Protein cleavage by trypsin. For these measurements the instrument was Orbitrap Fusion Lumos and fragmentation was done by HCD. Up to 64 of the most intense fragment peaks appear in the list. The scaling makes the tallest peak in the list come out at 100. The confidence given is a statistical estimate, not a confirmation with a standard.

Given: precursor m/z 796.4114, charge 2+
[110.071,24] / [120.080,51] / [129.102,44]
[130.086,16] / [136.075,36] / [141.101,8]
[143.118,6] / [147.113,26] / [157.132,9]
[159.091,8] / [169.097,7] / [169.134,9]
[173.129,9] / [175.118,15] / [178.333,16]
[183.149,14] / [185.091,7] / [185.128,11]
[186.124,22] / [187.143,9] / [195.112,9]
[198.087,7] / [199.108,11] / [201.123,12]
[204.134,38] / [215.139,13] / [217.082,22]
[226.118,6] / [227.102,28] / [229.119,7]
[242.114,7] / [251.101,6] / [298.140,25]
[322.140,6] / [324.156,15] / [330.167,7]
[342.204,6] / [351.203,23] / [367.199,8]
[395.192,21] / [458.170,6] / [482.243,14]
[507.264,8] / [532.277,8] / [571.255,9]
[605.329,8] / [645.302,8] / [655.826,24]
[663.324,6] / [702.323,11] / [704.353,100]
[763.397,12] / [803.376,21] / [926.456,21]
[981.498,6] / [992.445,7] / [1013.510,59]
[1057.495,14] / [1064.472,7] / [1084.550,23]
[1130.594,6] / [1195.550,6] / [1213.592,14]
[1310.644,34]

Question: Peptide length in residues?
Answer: It has 15 residues.

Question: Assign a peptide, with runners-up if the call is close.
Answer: IAPPEAPITGYMFGK - 99%

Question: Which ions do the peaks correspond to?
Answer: y1 (147.113), y2 (204.134), y3 (351.203), y4 (482.243), y5 (645.302), y6 (702.323), y7 (803.376), y9 (1013.510), y9(2+) (507.264), y10 (1084.550), y11 (1213.592), y12 (1310.644), y12(2+) (655.826), y13(2+) (704.353), b2 (185.128), y1-18 (129.102), y1-17 (130.086), y2-18 (186.124), a2 (157.132), internal AP-28 (141.101), internal AP (169.097), internal IT-28 (187.143), internal PP (195.112), internal PE-28 (199.108), internal IT (215.139), internal PE (227.102), internal PEA (298.140), internal TGY (322.140), internal PPE (324.156), internal APPE (395.192), internal PITGY (532.277), internal PPEAPI (605.329), immonium F (120.080), immonium Y (136.075)

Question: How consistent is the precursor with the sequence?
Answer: Theoretical m/z = 796.4131, thus error = -2.1 ppm.

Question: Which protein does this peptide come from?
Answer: Poly [ADP-ribose] polymerase 2 (PARP2, Q9UGN5), residues 445 to 459.